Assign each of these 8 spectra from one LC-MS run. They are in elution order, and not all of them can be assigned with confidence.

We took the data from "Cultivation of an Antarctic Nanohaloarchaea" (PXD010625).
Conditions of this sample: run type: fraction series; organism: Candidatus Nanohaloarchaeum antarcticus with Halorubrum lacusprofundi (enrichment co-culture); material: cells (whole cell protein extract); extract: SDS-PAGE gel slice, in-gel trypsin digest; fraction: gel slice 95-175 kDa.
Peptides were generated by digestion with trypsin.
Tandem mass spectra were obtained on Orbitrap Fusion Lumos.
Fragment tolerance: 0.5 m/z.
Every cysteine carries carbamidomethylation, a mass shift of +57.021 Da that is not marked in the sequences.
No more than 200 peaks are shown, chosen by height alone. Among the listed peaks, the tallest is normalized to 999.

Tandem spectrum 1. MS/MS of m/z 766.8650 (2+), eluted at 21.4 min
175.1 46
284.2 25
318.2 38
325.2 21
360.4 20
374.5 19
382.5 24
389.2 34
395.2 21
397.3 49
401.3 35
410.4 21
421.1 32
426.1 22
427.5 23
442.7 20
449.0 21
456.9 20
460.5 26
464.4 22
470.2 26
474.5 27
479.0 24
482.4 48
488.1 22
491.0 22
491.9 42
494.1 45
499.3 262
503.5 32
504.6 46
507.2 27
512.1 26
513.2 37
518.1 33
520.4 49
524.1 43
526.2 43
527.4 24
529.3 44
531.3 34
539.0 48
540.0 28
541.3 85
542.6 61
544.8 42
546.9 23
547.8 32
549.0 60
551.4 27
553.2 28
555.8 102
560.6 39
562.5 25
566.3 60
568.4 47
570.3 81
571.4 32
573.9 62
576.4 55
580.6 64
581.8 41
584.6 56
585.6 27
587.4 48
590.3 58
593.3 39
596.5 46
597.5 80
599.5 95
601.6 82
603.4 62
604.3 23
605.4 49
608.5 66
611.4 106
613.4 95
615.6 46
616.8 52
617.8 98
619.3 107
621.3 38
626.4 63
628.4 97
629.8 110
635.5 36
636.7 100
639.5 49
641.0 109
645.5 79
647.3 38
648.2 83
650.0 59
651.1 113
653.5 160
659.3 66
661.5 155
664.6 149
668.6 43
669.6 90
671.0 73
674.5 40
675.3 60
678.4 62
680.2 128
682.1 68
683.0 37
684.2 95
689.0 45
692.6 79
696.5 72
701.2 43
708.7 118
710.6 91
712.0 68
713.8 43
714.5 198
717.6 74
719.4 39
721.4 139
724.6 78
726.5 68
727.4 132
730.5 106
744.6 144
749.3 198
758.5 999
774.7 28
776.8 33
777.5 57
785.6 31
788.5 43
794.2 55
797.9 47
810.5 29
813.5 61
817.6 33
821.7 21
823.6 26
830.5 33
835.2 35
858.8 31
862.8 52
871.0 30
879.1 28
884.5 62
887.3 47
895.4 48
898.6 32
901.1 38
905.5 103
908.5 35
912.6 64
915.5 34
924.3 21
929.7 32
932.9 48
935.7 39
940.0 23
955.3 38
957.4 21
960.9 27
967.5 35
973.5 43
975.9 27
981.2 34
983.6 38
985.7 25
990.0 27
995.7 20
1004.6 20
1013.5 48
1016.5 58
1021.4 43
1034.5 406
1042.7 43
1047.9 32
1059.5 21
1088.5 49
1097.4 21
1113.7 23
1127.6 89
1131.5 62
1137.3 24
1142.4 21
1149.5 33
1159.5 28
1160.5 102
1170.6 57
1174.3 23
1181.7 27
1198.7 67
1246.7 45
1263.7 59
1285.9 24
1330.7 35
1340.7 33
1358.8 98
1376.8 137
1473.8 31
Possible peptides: no peptide assigned

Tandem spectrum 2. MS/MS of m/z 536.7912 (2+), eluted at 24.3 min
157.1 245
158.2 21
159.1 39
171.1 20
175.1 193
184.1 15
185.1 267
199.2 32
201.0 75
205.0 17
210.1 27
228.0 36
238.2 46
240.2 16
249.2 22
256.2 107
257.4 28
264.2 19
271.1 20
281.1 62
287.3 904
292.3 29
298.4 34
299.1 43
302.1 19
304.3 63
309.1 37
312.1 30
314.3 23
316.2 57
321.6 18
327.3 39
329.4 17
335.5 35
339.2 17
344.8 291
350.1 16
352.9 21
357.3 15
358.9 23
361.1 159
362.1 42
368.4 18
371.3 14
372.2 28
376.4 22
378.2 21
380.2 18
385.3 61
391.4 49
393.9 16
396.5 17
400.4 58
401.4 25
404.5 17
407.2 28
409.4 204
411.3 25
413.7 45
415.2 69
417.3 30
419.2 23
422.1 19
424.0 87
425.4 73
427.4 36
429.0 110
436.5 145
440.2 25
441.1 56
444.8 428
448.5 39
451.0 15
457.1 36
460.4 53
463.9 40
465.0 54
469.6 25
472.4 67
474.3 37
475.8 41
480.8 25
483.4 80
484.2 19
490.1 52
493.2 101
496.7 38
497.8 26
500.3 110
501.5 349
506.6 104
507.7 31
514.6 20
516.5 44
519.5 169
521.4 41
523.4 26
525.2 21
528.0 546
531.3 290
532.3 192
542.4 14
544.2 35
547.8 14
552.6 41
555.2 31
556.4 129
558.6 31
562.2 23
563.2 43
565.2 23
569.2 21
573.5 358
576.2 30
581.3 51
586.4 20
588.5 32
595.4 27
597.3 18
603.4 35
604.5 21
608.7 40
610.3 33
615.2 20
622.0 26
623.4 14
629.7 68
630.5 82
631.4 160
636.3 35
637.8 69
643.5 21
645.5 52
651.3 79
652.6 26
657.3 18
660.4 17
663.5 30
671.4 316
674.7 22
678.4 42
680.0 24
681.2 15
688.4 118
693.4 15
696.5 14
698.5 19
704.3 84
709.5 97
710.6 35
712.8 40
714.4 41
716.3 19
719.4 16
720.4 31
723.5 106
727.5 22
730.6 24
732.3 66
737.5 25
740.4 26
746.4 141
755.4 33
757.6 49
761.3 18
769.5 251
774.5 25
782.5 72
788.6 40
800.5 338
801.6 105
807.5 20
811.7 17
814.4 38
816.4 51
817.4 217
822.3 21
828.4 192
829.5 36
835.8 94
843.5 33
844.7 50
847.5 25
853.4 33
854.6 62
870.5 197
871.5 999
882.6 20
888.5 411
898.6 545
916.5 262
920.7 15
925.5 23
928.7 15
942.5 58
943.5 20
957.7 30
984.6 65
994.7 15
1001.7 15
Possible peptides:
1. ALAEDLRER	0.99
Fragment assignments:
  157.1 a2 or y1-H2O
  175.1 y1
  185.1 b2
  238.2 b3-H2O
  256.2 b3
  287.3 y4++
  344.8 y5++
  409.4 y6++
  444.8 y7++
  460.4 y3
  500.3 b5
  501.5 y8++
  528.0 precursor-H2O++
  573.5 y4
  671.4 y5-NH3
  688.4 y5
  769.5 b7
  817.4 y6
  870.5 a8 or y7-H2O
  871.5 y7-NH3
  888.5 y7
  898.6 b8

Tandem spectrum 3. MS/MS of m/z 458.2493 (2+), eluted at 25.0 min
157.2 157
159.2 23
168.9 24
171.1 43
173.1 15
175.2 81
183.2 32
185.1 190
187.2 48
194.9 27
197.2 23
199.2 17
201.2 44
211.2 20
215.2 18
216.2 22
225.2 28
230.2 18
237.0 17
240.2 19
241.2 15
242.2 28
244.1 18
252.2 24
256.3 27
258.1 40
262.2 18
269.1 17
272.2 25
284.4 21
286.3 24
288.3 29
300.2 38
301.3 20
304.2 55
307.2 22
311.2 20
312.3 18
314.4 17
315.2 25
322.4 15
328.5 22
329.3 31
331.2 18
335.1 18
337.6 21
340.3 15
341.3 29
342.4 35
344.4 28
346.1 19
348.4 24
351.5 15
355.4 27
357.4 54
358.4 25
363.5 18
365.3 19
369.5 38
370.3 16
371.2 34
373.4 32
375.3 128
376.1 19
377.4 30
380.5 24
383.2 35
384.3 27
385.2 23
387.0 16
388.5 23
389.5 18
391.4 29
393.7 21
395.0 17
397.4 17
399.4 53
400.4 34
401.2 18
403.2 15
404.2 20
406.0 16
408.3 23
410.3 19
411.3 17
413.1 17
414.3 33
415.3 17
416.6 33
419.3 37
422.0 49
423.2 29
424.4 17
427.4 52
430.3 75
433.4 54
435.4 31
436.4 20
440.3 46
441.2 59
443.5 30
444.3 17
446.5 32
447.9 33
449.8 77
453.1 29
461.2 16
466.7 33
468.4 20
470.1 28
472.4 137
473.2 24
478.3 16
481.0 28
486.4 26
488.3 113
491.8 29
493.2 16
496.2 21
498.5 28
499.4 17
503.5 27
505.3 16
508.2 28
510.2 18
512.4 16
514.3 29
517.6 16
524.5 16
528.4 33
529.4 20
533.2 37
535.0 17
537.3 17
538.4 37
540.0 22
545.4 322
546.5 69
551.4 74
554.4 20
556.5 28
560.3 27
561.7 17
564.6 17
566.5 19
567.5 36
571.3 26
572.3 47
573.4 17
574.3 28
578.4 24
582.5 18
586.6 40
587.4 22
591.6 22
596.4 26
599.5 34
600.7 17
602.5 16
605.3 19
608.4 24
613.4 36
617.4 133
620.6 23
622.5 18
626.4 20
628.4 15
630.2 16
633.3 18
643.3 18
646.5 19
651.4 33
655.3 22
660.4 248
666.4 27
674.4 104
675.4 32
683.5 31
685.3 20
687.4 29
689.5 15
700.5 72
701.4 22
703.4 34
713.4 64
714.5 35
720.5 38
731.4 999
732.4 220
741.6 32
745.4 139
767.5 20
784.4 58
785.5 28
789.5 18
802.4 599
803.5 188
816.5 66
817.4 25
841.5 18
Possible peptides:
1. LAADGLAER	0.98
Fragment assignments:
  157.2 a2 or y1-H2O
  175.2 y1
  185.1 b2
  256.3 b3
  304.2 y2
  375.3 y3
  376.1 y3 13C
  488.3 y4
  545.4 y5
  546.5 y5 13C
  660.4 y6
  731.4 y7
  732.4 y7 13C
  802.4 y8
  803.5 y8 13C

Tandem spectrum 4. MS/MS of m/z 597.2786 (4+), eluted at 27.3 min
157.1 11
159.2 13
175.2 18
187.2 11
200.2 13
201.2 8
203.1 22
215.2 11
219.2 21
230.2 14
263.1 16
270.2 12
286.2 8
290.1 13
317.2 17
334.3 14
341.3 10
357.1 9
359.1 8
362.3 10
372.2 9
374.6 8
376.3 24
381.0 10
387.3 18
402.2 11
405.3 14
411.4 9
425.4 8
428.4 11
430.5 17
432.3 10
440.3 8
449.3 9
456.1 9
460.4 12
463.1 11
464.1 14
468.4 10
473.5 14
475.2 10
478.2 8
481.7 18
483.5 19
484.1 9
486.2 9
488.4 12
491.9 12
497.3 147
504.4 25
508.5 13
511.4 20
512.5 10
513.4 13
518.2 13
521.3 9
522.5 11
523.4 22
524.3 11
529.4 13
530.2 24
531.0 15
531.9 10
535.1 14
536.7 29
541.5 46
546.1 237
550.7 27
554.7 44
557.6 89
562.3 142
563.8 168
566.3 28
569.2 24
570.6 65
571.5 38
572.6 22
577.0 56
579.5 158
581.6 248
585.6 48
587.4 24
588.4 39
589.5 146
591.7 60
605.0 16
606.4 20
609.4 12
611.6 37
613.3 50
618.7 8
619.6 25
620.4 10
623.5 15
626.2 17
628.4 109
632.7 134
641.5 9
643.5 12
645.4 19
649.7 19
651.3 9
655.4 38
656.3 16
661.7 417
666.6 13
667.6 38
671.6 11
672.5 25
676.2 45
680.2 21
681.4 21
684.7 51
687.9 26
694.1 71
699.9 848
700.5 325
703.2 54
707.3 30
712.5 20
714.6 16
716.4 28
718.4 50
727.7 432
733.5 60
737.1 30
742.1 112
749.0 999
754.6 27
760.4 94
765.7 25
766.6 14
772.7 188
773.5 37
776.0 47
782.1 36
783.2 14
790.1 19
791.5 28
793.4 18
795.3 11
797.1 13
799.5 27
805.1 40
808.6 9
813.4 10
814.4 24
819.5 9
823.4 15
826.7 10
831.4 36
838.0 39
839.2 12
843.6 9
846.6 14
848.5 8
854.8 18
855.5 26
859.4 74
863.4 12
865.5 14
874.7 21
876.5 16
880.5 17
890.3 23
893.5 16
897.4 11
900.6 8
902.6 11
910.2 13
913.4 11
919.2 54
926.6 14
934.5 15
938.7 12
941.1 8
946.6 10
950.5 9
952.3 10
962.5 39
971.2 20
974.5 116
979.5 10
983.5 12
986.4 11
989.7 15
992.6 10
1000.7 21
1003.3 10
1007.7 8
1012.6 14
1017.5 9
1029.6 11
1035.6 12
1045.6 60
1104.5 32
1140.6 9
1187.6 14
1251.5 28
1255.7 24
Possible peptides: none found

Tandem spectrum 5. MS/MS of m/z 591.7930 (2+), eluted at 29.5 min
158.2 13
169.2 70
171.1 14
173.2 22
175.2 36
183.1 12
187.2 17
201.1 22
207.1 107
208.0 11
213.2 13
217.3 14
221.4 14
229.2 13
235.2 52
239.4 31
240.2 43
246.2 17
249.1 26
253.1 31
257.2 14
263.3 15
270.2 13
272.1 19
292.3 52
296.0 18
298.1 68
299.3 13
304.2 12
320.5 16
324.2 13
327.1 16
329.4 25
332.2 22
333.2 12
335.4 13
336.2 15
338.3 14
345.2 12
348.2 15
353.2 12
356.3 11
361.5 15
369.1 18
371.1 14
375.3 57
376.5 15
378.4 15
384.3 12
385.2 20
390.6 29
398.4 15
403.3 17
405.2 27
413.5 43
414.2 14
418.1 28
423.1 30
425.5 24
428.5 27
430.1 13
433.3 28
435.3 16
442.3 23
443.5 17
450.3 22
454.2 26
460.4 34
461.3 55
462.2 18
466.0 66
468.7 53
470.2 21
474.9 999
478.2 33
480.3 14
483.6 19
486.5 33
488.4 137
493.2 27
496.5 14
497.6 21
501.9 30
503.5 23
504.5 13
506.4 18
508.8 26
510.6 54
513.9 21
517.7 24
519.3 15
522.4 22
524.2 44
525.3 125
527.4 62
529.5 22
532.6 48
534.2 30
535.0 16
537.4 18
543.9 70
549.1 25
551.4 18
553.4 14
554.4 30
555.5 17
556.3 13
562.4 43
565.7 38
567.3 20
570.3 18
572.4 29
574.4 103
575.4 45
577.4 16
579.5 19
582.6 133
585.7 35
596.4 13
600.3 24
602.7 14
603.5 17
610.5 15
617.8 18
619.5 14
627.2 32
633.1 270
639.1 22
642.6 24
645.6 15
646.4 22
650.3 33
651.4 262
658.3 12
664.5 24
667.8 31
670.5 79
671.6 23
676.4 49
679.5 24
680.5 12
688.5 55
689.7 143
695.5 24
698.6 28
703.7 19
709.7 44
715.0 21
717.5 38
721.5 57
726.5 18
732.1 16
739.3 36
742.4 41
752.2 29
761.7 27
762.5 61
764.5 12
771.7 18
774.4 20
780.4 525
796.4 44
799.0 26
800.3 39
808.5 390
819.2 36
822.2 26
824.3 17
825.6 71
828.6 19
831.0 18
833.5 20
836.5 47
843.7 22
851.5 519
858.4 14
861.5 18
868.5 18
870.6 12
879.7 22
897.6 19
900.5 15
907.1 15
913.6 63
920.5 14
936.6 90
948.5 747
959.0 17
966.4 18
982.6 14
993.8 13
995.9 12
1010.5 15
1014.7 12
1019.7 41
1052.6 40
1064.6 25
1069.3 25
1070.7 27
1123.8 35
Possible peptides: unidentified

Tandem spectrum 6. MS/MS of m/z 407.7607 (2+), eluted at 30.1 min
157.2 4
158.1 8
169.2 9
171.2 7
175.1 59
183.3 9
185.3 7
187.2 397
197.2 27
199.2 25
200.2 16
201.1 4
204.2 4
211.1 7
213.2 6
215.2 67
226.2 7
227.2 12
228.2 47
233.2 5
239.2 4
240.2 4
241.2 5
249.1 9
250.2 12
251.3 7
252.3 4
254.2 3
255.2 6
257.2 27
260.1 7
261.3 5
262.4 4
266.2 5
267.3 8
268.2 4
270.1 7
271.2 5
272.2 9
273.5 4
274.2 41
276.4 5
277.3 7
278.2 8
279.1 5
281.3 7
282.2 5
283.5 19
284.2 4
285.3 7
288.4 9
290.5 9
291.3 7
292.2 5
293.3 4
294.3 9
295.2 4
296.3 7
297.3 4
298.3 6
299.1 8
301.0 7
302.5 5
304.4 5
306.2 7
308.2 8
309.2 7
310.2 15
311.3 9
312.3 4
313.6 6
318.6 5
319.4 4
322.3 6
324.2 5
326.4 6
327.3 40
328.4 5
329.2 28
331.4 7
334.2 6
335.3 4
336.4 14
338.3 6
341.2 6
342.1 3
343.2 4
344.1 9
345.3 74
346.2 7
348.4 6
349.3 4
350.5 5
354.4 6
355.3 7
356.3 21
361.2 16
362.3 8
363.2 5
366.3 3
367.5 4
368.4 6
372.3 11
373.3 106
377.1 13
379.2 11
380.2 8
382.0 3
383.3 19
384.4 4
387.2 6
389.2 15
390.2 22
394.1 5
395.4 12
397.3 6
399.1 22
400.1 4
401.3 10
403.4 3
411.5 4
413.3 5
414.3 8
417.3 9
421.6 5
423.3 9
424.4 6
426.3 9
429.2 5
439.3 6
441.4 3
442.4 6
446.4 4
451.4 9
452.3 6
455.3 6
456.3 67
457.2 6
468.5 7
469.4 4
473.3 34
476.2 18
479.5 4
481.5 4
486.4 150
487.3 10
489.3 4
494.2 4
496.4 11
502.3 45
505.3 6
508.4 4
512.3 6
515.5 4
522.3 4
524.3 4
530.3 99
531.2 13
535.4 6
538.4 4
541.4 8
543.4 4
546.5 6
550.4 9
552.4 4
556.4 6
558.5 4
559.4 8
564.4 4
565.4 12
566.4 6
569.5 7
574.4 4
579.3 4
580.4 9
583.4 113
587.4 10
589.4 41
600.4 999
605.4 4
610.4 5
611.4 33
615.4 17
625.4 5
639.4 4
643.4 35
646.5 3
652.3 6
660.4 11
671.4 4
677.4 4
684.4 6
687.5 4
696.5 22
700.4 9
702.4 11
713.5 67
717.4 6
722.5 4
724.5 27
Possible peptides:
1. TLNLVVR	0.95
Fragment assignments:
  175.1 y1
  187.2 a2
  197.2 b2-H2O
  215.2 b2
  257.2 y2-NH3
  274.2 y2
  329.2 b3
  356.3 y3-NH3
  373.3 y3
  486.4 y4
  487.3 y4 13C
  583.4 y5-NH3
  600.4 y5
  696.5 y6-NH3
  713.5 y6

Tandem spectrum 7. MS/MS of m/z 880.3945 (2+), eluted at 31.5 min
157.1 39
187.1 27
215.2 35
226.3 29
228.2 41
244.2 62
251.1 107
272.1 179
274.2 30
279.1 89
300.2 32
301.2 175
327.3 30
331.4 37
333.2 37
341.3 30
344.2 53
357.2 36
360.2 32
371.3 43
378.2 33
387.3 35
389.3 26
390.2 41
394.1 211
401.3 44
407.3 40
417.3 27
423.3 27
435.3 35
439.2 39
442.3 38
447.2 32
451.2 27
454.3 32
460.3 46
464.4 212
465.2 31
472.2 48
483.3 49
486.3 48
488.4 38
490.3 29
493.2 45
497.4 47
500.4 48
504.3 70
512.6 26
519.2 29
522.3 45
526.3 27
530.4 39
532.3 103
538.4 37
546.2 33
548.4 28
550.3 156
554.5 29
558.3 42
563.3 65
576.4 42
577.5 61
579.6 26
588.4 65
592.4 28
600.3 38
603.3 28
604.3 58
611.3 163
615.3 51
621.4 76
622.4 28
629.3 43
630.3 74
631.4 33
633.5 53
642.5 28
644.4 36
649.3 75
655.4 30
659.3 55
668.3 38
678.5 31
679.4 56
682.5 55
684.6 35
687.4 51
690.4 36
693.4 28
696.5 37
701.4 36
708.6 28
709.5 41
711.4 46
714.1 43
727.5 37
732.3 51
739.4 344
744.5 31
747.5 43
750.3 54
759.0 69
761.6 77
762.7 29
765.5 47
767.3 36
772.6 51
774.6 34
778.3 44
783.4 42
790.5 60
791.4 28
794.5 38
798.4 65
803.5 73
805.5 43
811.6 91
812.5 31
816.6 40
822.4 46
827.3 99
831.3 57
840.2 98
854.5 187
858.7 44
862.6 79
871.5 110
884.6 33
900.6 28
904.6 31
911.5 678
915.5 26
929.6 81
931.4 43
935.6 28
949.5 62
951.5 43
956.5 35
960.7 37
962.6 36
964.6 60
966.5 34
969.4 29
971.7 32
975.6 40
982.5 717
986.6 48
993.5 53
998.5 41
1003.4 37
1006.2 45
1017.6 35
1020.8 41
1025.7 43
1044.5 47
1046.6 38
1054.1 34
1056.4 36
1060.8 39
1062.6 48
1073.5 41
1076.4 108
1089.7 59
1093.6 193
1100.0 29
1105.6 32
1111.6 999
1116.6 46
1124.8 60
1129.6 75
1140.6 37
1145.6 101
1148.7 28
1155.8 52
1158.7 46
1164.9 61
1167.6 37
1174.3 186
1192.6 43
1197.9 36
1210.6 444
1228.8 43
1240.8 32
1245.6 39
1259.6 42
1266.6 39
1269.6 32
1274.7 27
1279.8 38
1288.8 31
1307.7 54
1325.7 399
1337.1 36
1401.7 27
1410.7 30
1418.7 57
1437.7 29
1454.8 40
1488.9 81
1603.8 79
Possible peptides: no confident match

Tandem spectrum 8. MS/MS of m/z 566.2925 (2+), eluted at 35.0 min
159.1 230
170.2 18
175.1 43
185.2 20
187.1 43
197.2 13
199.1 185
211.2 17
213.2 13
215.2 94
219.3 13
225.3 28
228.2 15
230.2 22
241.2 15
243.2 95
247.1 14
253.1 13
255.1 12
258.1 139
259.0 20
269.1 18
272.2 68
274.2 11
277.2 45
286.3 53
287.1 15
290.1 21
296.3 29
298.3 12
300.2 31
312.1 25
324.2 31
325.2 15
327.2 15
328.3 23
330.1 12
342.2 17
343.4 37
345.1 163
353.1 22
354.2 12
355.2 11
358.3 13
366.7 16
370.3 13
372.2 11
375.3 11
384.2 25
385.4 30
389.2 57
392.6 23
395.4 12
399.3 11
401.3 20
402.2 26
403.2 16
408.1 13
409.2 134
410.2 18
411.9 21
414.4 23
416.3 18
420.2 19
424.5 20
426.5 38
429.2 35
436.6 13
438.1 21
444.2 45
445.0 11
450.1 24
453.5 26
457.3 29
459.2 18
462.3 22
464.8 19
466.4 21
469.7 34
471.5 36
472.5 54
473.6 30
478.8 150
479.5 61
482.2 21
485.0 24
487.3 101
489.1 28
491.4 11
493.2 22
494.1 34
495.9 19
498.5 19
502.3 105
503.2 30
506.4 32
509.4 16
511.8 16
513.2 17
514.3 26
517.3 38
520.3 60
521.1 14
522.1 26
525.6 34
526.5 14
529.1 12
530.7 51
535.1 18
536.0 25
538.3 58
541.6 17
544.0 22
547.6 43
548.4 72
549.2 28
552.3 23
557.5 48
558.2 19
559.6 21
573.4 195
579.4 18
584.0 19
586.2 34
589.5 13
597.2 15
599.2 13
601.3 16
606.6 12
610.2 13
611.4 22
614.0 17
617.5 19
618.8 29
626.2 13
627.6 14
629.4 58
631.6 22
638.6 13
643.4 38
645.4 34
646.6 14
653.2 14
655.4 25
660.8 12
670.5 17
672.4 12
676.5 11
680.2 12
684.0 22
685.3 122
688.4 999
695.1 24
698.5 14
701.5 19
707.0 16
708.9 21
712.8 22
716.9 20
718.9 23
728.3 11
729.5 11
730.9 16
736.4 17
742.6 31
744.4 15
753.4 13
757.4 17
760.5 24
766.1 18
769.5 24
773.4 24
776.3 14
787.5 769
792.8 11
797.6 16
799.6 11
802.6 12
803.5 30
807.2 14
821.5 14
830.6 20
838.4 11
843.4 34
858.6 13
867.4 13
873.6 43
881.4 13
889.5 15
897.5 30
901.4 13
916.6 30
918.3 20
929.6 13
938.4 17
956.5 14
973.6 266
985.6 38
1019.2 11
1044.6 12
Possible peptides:
1. SAWVDALVDR	0.98
Fragment assignments:
  175.1 y1
  290.1 y2
  345.1 b3
  389.2 y3
  444.2 b4
  478.8 y8-H2O++ or y8-NH3++
  487.3 y8++
  502.3 y4
  503.2 y4 13C
  573.4 y5
  688.4 y6
  769.5 y7-H2O
  787.5 y7
  973.6 y8